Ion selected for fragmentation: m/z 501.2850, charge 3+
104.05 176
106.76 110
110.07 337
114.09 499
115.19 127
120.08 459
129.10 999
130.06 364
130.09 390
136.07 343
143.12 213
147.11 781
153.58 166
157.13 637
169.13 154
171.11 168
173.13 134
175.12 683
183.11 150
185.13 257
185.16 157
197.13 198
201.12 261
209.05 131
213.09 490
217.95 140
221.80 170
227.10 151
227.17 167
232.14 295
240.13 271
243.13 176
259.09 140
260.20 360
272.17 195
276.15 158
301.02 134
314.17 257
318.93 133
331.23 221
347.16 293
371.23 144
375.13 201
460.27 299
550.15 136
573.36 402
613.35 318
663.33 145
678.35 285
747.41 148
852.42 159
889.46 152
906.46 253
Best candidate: KIEELSTQLEALK
Probability correct: 0.99
Calculated monoisotopic mass: 1500.8399 Da; Precursor mass error: -4.5 ppm; Share of listed intensity explained: 28%; Bonds covered: 6 of 12; Source protein: Outer membrane lipoprotein BamD-like domain-containing protein (NITMOv2_2231, A0A0K2GDF4); Species: Nitrospira moscoviensis; Neutral mass: 1500.833 Da; Residues the ladder does not order: K1-L5, S6-Q8
Explained peaks:
mz,ion
129.10,y1-H2O+
130.09,y1-NH3+
147.11,y1+
260.20,y2+
314.17,internal LEA
331.23,y3+
460.27,y4+
573.36,y5+
613.35,b5+

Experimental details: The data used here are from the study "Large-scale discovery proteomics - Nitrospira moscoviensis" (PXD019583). This one is from Nitrospira moscoviensis. Digestion protease: trypsin. The measurements were made on Q Exactive.